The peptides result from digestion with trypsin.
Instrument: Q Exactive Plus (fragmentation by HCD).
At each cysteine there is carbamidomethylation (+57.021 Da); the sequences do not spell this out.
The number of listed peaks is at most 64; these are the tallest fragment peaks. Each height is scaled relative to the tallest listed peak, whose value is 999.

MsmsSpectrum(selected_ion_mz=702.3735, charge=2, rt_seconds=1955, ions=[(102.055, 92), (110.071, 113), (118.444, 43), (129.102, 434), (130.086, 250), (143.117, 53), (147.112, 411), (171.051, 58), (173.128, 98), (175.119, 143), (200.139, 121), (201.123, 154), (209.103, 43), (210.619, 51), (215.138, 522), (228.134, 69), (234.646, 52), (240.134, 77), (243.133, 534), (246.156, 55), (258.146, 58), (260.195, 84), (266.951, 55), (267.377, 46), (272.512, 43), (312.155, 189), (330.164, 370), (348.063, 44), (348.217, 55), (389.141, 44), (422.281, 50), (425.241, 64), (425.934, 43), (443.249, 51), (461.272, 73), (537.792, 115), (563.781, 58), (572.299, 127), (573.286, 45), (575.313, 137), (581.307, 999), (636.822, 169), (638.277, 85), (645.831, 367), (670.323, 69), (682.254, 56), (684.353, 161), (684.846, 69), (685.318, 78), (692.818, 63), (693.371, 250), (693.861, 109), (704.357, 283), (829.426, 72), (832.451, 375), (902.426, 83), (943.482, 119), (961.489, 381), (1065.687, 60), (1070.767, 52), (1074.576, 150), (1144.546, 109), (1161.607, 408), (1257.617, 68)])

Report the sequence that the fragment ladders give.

The 2+ precursor ion, m/z 702.3735, has neutral mass 1402.732 Da.

Series: y; read from: C-terminus; start: water plus a proton (19.018):
y1 147.112: +128.094 = K
y2 260.195: +113.083 = L/I
y4 461.272: +201.077 = perhaps N + S (order unknown)
y5 575.313: +114.041 = N
y6 704.357: +129.044 = E
y7 832.451: +128.094 = K
y8 961.489: +129.038 = E
y9 1074.576: +113.087 = L/I
y10 1161.607: +87.031 = S
From the end of the y ladder to the whole peptide (MH+): 242.13 = perhaps E + L/I, or K + N (order unknown)

b fragments, read from the N-terminus, starting with one proton (1.007):
b2 243.133: +242.126 = perhaps E + L/I, or K + N (order unknown)
b3 330.164: +87.031 = S
b4 443.249: +113.085 = L/I
b ion 829.426: +386.177 = an unresolved gap
b ion 1144.546: +315.120 = perhaps E + W (order unknown)
b ion 1257.617: +113.071 = L/I
(MH+ - H2O) less the final b ion: 128.11 = K

Sequence with mass gaps: <gap 242.126>SLEKEN<gap 201.077>LK. Mass does not tell L from I, so L stands for either.

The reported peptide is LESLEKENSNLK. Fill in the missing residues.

LE accounts for the 242.126 gap (calc. 242.127).
SN accounts for the 201.077 gap (calc. 201.075).
Whole peptide: calculated 1402.730 Da, measured 1402.732.

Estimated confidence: secure
Annotation: 147.112 (y1); 260.195 (y2); 461.272 (y4); 575.313 (y5); 704.357 (y6); 832.451 (y7); 961.489 (y8); 1074.576 (y9); 537.792 (y9²⁺); 1161.607 (y10); 581.307 (y10²⁺); 645.831 (y11²⁺); 243.133 (b2); 330.164 (b3); 443.249 (b4); 829.426 (b7); 1144.546 (b10); 1257.617 (b11); 129.102 (y1-H2O); 130.086 (y1-NH3); 636.822 (y11-H2O²⁺); 312.155 (b3-H2O); 425.241 (b4-H2O); 215.138 (a2); 693.371 (p-H2O²⁺); 693.861 (p-NH3²⁺); 173.128 (int. SL-CO); 200.139 (int. NL-CO); 201.123 (int. SL); 228.134 (int. NL); 240.134 (int. EK-H2O); 258.146 (int. EK); 102.055 (immonium E)